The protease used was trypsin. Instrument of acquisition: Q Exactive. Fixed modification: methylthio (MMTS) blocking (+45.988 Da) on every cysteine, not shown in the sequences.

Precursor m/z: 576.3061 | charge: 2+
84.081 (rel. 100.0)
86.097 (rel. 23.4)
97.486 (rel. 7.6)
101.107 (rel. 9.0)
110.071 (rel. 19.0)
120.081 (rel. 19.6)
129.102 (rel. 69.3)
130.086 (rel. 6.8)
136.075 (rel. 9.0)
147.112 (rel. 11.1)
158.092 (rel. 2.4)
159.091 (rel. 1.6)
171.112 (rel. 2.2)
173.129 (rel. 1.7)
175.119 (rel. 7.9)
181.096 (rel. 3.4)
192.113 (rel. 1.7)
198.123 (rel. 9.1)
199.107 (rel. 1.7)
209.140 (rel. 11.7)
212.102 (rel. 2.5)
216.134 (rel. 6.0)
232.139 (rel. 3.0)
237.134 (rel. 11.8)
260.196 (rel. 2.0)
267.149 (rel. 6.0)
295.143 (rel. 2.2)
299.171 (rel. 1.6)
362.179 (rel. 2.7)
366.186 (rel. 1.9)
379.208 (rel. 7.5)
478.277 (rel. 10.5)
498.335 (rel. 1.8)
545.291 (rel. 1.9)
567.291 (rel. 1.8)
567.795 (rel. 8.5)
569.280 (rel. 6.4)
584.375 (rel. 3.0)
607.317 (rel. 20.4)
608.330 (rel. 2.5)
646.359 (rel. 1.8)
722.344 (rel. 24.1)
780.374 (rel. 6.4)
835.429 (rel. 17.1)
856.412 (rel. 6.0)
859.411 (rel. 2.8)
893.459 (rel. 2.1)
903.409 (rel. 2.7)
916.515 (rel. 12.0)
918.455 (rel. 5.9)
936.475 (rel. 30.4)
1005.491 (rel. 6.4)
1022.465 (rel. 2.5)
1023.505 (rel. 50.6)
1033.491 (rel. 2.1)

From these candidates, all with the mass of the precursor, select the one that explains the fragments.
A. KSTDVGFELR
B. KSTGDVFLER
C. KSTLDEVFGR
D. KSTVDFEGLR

C

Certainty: firm, 99%
Peak identities: 84.081 K-NH3 immonium | 86.097 L/I immonium | 101.107 a(1) | 120.081 F immonium | 158.092 y(1)-NH3 | 175.119 y(1) | 198.123 b(2)-H2O | 199.107 b(2)-NH3 | 216.134 b(2) | 232.139 y(2) | 299.171 b(3)-H2O | 362.179 y(3)-NH3 | 379.208 y(3) | 478.277 y(4) | 545.291 b(5) | 567.795 p-NH3^2 | 607.317 y(5) | 722.344 y(6) | 835.429 y(7) | 936.475 y(8) | 1005.491 y(9)-H2O | 1023.505 y(9)